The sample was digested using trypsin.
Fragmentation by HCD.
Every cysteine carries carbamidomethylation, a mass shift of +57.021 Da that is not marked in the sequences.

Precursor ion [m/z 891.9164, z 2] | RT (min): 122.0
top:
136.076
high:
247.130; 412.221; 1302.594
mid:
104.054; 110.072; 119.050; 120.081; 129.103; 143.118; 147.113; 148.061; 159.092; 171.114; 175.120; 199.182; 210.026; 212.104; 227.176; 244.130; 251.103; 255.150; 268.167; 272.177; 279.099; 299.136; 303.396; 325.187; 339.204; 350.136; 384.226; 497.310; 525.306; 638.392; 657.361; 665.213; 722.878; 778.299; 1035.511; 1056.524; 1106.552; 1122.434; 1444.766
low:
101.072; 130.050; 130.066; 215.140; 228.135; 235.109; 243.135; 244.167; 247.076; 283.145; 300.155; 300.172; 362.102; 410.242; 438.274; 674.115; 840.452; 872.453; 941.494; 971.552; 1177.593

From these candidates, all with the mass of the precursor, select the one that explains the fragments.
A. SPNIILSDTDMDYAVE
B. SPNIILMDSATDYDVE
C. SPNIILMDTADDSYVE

The peptide is SPNIILSDTDMDYAVE (A). Compare the matched b and y ions: 10 for A, 6 for B and 7 for C.

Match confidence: 0.99
Matched peaks: 136.076 immonium Y; 1302.594 b12; 412.221 b4; 247.130 y2; 525.306 b5; 638.392 b6; 148.061 y1; 1056.524 b10; 227.176 int. II; 171.114 int. AV; 143.118 int. AV-CO; 104.054 immonium M; 325.187 int. PNI; 199.182 int. II-CO; 279.099 int. DY; 299.136 b3; 384.226 a4; 350.136 int. DYA; 251.103 int. DY-CO; 497.310 a5; 212.104 int. PN; 438.274 int. PNII; 235.109 int. YA; 228.135 int. NI; 941.494 b9; 300.155 y3-H2O; 247.076 int. DM; 840.452 b8; 362.102 int. DMD; 130.050 y1-H2O